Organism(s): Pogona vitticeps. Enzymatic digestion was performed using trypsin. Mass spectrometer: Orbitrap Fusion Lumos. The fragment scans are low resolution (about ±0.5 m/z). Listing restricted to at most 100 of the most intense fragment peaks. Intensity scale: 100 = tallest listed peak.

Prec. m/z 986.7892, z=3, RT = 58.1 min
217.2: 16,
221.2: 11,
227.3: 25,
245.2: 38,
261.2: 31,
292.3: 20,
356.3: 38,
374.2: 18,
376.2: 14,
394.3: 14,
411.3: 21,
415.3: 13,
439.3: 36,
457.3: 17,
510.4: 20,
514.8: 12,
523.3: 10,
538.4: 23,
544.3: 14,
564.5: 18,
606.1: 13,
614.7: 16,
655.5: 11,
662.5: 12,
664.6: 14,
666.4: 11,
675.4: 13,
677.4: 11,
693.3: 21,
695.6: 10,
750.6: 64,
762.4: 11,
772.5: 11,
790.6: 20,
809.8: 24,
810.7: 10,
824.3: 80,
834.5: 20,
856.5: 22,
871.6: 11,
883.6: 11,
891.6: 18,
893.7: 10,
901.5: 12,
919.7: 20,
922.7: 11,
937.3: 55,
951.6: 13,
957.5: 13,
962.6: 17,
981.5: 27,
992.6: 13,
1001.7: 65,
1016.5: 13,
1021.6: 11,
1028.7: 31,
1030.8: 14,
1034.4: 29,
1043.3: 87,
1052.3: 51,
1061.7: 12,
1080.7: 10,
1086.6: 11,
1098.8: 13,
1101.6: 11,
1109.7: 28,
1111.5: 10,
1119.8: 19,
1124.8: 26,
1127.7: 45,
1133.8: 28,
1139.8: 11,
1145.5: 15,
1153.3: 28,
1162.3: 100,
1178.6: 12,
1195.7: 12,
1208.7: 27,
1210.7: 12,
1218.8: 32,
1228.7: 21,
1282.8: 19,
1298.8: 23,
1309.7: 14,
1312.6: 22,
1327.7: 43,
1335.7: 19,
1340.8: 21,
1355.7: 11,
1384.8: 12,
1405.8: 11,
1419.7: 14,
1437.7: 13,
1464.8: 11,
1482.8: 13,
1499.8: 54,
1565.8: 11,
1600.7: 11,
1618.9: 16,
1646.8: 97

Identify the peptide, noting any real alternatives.
YGAFVKPQHVTVGDFPEETYGLEDEM (99%)

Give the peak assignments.
221.2 = b2 | 292.3 = b3 | 394.3 = y3 | 439.3 = b4 | 514.8 = b9 2+ | 523.3 = y4 | 538.4 = b5 | 564.5 = b10 2+ | 664.6 = b12 2+ | 666.4 = b6 | 693.3 = y6 | 750.6 = b14 2+ | 824.3 = b15 2+ | 856.5 = y7 | 891.6 = b8 | 937.3 = b17 2+ or b25 3+ | 957.5 = y8 | 992.6 = b18-H2O 2+ | 1001.7 = b18 2+ | 1028.7 = b9 | 1034.4 = y18 2+ | 1043.3 = b19-H2O 2+ | 1052.3 = b19 2+ | 1086.6 = y9 | 1098.8 = y19 2+ | 1109.7 = b10-H2O | 1127.7 = b10 | 1133.8 = b20 2+ | 1162.3 = b21 2+ | 1210.7 = b11-H2O | 1218.8 = b22 2+ | 1228.7 = b11 | 1309.7 = b12-H2O | 1312.6 = y11 | 1327.7 = b12 | 1340.8 = b24 2+ | 1384.8 = b13 | 1499.8 = b14 | 1646.8 = b15